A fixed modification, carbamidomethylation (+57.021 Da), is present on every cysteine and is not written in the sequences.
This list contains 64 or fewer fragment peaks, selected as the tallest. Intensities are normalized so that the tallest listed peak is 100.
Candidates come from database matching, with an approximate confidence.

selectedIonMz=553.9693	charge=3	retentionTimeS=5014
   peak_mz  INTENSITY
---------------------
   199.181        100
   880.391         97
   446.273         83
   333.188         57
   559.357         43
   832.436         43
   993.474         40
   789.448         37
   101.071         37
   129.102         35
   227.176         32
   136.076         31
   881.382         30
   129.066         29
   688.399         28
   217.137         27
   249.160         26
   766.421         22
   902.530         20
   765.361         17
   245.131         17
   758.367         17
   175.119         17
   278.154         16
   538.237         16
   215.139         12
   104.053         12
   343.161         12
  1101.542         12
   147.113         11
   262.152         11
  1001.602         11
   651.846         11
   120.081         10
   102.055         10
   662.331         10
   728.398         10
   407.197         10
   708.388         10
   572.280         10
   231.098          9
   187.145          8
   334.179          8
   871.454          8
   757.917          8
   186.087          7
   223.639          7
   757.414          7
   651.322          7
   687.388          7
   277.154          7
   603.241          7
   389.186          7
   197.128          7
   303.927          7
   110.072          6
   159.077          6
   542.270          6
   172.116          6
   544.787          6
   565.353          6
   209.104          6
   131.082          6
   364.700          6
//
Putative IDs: {"GAGTDEKVLTEIIASR": "99%"}
Modifications: none | Monoisotopic mass: 1658.8839 Da | Precursor error: +1.3 ppm | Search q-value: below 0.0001 | Taxon: Mus musculus | Measured neutral mass: 1658.886 Da | Order taken from the database: G1-A2, D5-E6
Labelled peaks: 446.273: y4; 333.188: y3; 559.357: y5; 789.448: y7; 101.071: a2; 129.066: b2; 688.399: y6; 766.421: y14²⁺; 902.530: y8; 758.367: b8; 175.119: y1; 1101.542: b11; 262.152: y2; 1001.602: y9; 102.055: immonium E; 871.454: b9; 757.917: y14-H2O²⁺ M+1; 186.087: b3; 223.639: y4²⁺; 757.414: y14-H2O²⁺; 687.388: y12²⁺; 542.270: b11-H2O²⁺; 565.353: y10²⁺

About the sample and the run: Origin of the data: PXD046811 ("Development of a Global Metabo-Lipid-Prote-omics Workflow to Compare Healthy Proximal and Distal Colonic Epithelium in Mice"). Sampled organism(s): Mus musculus. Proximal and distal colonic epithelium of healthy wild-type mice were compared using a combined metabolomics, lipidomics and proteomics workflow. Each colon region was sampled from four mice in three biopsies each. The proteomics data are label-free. Enzyme used for proteolysis: trypsin. Data were collected with HCD fragmentation on Q Exactive HF-X.